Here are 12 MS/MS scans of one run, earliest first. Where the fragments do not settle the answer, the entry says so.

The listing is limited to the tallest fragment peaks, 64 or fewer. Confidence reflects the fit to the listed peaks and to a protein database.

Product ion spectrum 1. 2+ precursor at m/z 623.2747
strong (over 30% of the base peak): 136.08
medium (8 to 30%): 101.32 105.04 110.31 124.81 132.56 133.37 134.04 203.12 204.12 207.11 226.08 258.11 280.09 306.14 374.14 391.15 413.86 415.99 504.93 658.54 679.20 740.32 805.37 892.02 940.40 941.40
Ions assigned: 136.08 [Imm-Y], 306.14 [b3+], 740.32 [y6+], 805.37 [y7-CH4SO+], 940.40 [y8+]
ID: AAYAESTETM[Oxidation]R, 60%

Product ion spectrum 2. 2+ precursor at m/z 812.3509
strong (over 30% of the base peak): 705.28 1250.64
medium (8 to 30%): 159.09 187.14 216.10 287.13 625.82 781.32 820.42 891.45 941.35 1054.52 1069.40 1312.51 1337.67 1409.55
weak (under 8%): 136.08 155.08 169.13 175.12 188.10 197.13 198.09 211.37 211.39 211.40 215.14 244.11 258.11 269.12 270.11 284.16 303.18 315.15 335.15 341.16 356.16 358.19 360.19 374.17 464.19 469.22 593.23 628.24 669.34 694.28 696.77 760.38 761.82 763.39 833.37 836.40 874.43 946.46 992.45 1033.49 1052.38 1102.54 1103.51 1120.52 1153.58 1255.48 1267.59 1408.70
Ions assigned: 155.08 [int. PG], 159.09 [Imm-W], 175.12 [y1+], 187.14 [a2+], 197.13 [b2-H2O+], 215.14 [b2+], 244.11 [int. GW], 315.15 [int. WQ], 335.15 [y2+], 341.16 [int. PGW], 464.19 [y3+], 469.22 [int. PGWQ], 593.23 [y4+], 628.24 [y9++], 694.28 [y5+], 696.77 [y11-NH3++], 705.28 [y11++], 761.82 [y12++], 781.32 [y6+], 941.35 [y7+], 1052.38 [y8-NH3+], 1069.40 [y8+], 1255.48 [y9+], 1312.51 [y10+], 1409.55 [y11+]
ID: TLPGWQC[Carbamidomethyl]STEEC[Carbamidomethyl]R, 99%
Probable co-eluting peptide: AGEVFSSLGSEEQQR/2 at m/z 812.38, with 258.11 [b3+], 303.18 [y2+], 833.37 [y7+], 946.46 [y8+], 1033.49 [y9+], 1120.52 [y10+], 1267.59 [y11+]

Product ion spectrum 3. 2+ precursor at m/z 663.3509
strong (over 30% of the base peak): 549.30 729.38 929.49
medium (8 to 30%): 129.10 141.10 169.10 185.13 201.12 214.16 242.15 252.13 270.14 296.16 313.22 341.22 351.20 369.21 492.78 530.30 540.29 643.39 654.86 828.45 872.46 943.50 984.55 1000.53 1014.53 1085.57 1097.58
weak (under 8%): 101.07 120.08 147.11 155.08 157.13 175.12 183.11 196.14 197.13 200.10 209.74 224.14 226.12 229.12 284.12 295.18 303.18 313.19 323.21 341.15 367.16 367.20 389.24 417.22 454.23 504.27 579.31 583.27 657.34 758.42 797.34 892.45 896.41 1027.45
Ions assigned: 101.07 [Imm-Q], 129.10 [y1-H2O+], 147.11 [y1+], 201.12 [a2+], 229.12 [b2+], 252.13 [int. PAT-H2O], 270.14 [int. PAT], 284.12 [int. DPA], 341.15 [int. PQD], 369.21 [int. PATV], 389.24 [y3+], 454.23 [int. PQDI], 504.27 [y4+], 540.29 [y10-H2O++], 549.30 [y10++], 579.31 [b6-H2O+], 583.27 [int. PQDIE], 729.38 [y6+], 828.45 [y7+], 929.49 [y8+], 1000.53 [y9+], 1097.58 [y10+]
ID: LDPATVPQDIEK, 99%

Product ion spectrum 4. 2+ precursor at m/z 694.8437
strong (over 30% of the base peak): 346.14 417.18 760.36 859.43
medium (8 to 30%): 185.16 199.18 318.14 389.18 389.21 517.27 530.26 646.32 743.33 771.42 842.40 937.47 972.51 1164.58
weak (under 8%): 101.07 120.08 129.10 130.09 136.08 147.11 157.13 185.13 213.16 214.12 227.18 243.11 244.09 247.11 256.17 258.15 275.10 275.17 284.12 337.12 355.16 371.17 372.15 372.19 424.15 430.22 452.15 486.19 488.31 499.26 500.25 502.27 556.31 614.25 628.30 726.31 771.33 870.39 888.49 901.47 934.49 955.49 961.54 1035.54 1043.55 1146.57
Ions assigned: 101.07 [Imm-Q], 129.10 [y1-H2O+], 130.09 [y1-NH3+], 136.08 [Imm-Y], 147.11 [y1+], 157.13 [int. AL-CO], 185.13 [int. AL], 185.16 [int. LV-CO], 213.16 [int. LV], 214.12 [int. VN], 243.11 [int. QN], 244.09 [int. NE], 247.11 [a2+], 256.17 [int. AAL], 258.15 [y2-NH3+], 275.10 [b2+], 275.17 [y2+], 318.14 [a3+], 346.14 [b3+], 371.17 [int. QNQ], 372.15 [int. NEQ], 372.19 [y3-NH3+], 389.18 [a4+], 389.21 [y3+], 417.18 [b4+], 430.22 [y7++], 486.19 [int. NEQN], 499.26 [y4-H2O+], 500.25 [y4-NH3+], 502.27 [a5+], 517.27 [y4+], 530.26 [b5+], 628.30 [y5-H2O+], 646.32 [y5+], 743.33 [y6-NH3+], 760.36 [y6+], 842.40 [y7-NH3+], 859.43 [y7+], 955.49 [y8-NH3+], 972.51 [y8+], 1043.55 [y9+]
ID: [Gln->pyro-Glu]-QYAALVNEQNQK, 99%

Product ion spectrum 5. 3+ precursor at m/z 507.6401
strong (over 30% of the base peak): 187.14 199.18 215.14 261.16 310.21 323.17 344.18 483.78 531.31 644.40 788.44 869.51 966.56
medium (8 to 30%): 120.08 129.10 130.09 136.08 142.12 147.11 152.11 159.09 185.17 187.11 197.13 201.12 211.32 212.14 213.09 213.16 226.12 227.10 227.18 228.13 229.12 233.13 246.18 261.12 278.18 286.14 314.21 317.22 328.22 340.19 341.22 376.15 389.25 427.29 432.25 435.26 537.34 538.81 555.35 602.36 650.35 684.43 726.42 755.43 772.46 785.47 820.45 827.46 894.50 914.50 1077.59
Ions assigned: 129.10 [y1-H2O+], 130.09 [y1-NH3+], 147.11 [y1+], 185.17 [int. IV-CO], 187.14 [a2+], 197.13 [b2-H2O+], 213.16 [int. IV], 215.14 [b2+], 226.12 [int. QP], 228.13 [int. VQ], 246.18 [y2+], 286.14 [int. VDA], 310.21 [b3-H2O+], 314.21 [int. TIV], 317.22 [y3+], 323.17 [int. QPP], 328.22 [b3+], 341.22 [int. IVQ], 427.29 [b4+], 432.25 [y4+], 435.26 [y8++], 483.78 [y9++], 531.31 [y5+], 537.34 [b5-H2O+], 538.81 [y10-H2O++], 555.35 [b5+], 644.40 [y6+], 650.35 [int. PPQIVD], 755.43 [y7-NH3+], 772.46 [y7+], 869.51 [y8+], 966.56 [y9+], 1077.59 [y10-NH3+]
ID: LTIVQPPQIVDAVK, 99%

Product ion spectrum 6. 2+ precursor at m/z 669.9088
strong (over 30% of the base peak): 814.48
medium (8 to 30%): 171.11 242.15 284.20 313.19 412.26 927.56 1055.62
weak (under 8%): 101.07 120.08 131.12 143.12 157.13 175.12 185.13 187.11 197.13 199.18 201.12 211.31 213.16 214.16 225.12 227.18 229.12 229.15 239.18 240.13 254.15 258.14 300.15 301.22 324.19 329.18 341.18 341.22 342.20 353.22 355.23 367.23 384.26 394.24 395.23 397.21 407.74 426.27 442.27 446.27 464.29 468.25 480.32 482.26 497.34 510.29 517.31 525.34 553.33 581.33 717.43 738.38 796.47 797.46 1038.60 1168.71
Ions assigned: 101.07 [Imm-Q], 143.12 [a2+], 157.13 [int. AL-CO], 171.11 [b2+], 175.12 [y1+], 185.13 [int. AL], 201.12 [int. SL], 214.16 [int. LQ-CO], 242.15 [int. LQ], 284.20 [b3+], 313.19 [int. ALQ], 355.23 [int. LQI], 384.26 [a4+], 394.24 [b4-H2O+], 395.23 [b4-NH3+], 407.74 [y8++], 412.26 [b4+], 426.27 [int. ALQI], 446.27 [y4+], 464.29 [y9++], 497.34 [a5+], 517.31 [y5+], 525.34 [b5+], 717.43 [y7+], 796.47 [y8-H2O+], 797.46 [y8-NH3+], 814.48 [y8+], 927.56 [y9+], 1038.60 [y10-NH3+], 1055.62 [y10+], 1168.71 [y11+]
ID: VALQIPSLAATVR, 99%

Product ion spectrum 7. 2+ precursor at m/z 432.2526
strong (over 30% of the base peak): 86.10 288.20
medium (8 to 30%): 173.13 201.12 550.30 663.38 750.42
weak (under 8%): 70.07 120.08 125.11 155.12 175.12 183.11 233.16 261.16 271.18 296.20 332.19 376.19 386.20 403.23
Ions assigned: 86.10 [Imm-L/I], 120.08 [Imm-F], 173.13 [a2+], 175.12 [y1+], 183.11 [b2-H2O+], 201.12 [b2+], 233.16 [int. LF-CO], 261.16 [int. LF], 271.18 [y2-NH3+], 288.20 [y2+], 296.20 [b3-H2O+], 332.19 [y5++], 376.19 [int. LFD], 386.20 [y3-NH3+], 403.23 [y3+], 550.30 [y4+], 663.38 [y5+], 750.42 [y6+]
ID: LSLFDIR, 99%

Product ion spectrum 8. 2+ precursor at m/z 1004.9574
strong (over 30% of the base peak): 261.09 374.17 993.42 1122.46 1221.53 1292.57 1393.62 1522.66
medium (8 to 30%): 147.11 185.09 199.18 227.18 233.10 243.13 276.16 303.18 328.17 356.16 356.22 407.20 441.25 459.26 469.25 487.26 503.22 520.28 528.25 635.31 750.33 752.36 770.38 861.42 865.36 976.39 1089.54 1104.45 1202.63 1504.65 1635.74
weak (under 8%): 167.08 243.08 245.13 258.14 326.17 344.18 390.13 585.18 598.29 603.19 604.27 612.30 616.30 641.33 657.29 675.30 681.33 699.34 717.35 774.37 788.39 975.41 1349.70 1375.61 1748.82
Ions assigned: 147.11 [y1+], 199.18 [int. LI-CO], 227.18 [int. LI], 233.10 [a2+], 243.08 [b2-H2O+], 243.13 [int. IE], 245.13 [int. ML], 258.14 [y2-H2O+], 261.09 [b2+], 276.16 [y2+], 326.17 [int. IET-H2O], 344.18 [int. IET], 356.16 [b3-H2O+], 356.22 [int. LIE], 374.17 [b3+], 407.20 [y3+], 459.26 [a4+], 469.25 [b4-H2O+], 487.26 [b4+], 520.28 [y4+], 598.29 [b5-H2O+], 616.30 [b5+], 635.31 [y5+], 699.34 [b6-H2O+], 717.35 [b6+], 750.33 [y6+], 770.38 [b7-H2O+], 788.39 [b7+], 865.36 [y7+], 975.41 [y8-H2O+], 976.39 [y8-NH3+], 993.42 [y8+], 1104.45 [y9-H2O+], 1122.46 [y9+], 1221.53 [y10+], 1292.57 [y11+], 1375.61 [y12-H2O+], 1393.62 [y12+], 1504.65 [y13-H2O+], 1522.66 [y13+], 1635.74 [y14+], 1748.82 [y15+]
ID: EMLIETAVEQDDDLMEK, 99%

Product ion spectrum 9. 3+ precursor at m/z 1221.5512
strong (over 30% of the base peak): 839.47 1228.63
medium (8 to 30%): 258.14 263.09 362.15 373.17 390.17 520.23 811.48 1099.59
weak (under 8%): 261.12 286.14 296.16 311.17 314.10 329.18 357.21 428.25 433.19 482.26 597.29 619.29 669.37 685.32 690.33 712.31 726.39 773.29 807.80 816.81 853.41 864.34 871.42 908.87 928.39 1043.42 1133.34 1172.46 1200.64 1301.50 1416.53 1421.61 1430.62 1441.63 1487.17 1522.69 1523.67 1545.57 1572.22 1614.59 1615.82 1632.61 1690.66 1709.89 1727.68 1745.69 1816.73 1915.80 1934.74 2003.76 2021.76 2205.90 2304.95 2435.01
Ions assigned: 258.14 [int. AVS], 261.12 [int. PY], 263.09 [y2+], 286.14 [int. PTS], 296.16 [int. PPT], 329.18 [int. AVSA], 357.21 [int. VSAV], 362.15 [y3+], 373.17 [int. SAVD], 390.17 [int. PYE], 433.19 [y4+], 482.26 [int. PPTSV], 520.23 [y5+], 597.29 [int. PPTSVD], 619.29 [y6+], 669.37 [b6+], 685.32 [int. PYEPPT], 690.33 [y7+], 726.39 [b7+], 811.48 [a8+], 839.47 [b8+], 1099.59 [b10+], 1200.64 [a11+], 1228.63 [b11+], 1421.61 [b26-H2O++], 1430.62 [b26++], 1487.17 [b27++], 1522.69 [b28++], 1572.22 [b29++], 1709.89 [b16+], 2435.01 [y23+]
ID: RLAEAQGIPYEPPTSVDDTDDEEDESLAVSAVDE, 90%

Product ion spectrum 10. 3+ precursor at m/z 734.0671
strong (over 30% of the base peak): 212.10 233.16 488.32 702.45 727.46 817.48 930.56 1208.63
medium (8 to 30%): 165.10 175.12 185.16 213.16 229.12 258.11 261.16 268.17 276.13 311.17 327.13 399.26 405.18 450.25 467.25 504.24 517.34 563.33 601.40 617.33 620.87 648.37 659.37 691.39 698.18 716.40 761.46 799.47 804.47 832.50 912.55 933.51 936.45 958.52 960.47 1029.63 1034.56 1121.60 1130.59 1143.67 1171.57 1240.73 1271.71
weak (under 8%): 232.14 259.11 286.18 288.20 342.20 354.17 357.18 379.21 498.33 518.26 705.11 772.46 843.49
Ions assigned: 175.12 [y1+], 185.16 [int. VL-CO], 212.10 [int. PN], 213.16 [int. VL], 229.12 [int. EV], 258.11 [int. QE], 259.11 [b2-NH3+], 276.13 [b2+], 288.20 [y2+], 311.17 [int. PNV], 342.20 [int. EVL], 357.18 [int. QEV], 405.18 [b3+], 488.32 [y4+], 504.24 [b4+], 563.33 [y10-H2O++], 601.40 [y5+], 617.33 [b5+], 620.87 [y11++], 702.45 [y6+], 716.40 [b6+], 799.47 [y7-H2O+], 817.48 [y7+], 912.55 [y8-H2O+], 930.56 [y8+], 960.47 [b8+], 1029.63 [y9+], 1143.67 [y10+], 1171.57 [b10+], 1240.73 [y11+]
ID: FQEVLVDEPNVLDTISILR, 99%
Probable co-eluting peptide: FLSSTELQIAFGR/2 at m/z 734.89, with 232.14 [y2+], 261.16 [b2+], 379.21 [y3+], 450.25 [y4+], 691.39 [y6+], 804.47 [y7+], 933.51 [y8+], 1034.56 [y9+], 1121.60 [y10+], 1208.63 [y11+]

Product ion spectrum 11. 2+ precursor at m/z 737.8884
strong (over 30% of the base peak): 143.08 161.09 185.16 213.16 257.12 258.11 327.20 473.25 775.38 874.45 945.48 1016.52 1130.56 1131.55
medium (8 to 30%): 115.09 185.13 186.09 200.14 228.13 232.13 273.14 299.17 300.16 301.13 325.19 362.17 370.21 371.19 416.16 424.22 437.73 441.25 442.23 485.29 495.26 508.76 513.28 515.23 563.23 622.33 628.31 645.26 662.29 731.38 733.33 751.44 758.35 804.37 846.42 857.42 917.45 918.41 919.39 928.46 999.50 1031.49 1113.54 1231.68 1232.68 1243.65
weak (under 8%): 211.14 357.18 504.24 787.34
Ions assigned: 143.08 [y2-H2O+], 161.09 [y2+], 185.13 [int. LA], 185.16 [a2+], 186.09 [int. AN], 200.14 [int. NL-CO], 213.16 [b2+], 228.13 [int. NL], 232.13 [y3+], 257.12 [int. AAN], 273.14 [int. NW-CO], 299.17 [int. ANL], 301.13 [int. NW], 327.20 [b3+], 362.17 [int. DFV], 370.21 [int. AANL], 416.16 [int. NWD], 442.23 [y5-NH3+], 485.29 [a4+], 513.28 [b4+], 515.23 [int. VNWD], 563.23 [int. NWDF], 628.31 [b5+], 758.35 [b6-NH3+], 775.38 [b6+], 857.42 [b7-NH3+], 874.45 [b7+], 928.46 [b8-NH3+], 945.48 [b8+], 999.50 [b9-NH3+], 1016.52 [b9+], 1113.54 [b10-NH3+], 1130.56 [b10+], 1131.55 [y11-NH3+], 1243.65 [b11+]
ID: LVNWDFVAANLAAA, 99%

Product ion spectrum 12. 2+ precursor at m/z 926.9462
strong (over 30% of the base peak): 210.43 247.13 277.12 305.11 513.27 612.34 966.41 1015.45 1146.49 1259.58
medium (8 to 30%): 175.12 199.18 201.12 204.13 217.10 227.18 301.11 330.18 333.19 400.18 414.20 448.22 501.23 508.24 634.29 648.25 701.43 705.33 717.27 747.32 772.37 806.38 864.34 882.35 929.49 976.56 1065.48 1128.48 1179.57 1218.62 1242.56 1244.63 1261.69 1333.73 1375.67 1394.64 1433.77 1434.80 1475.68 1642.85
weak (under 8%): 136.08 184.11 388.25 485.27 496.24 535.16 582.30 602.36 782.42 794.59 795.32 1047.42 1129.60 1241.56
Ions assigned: 247.13 [y2+], 301.11 [int. DGQ], 400.18 [b4+], 414.20 [int. DGQL], 485.27 [a5+], 496.24 [b5-NH3+], 513.27 [b5+], 612.34 [b6+], 772.37 [b7+], 1015.45 [b10+], 1128.48 [b11-H2O+], 1146.49 [b11+], 1241.56 [y11+], 1259.58 [b12+], 1475.68 [b14-H2O+]
ID: VDGQLVC[Carbamidomethyl]GGEMLFSLID, 99%

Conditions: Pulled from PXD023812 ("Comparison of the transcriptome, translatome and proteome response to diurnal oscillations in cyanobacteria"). Sample from Synechocystis sp. PCC 6803 substr. GT-I. The study asks why oscillating transcription under day-night cycles does not translate into oscillating protein levels in cyanobacteria. Synechocystis sp. PCC 6803 was grown in a turbidostat photobioreactor under an artificial sinusoidal day-night light regime and sampled at five diurnal time points in duplicate. The runs are the shotgun proteomics layer of a transcriptome, translatome and proteome comparison. Conditions of this sample: strain: PCC 6803 substrain GT-I; material: cells; medium: BG-11; setting: turbidostat photobioreactor, artificial day-night light regime, 7% CO2. Digested with trypsin. The mass spectrometer used was Q Exactive HF, with HCD as the fragmentation method.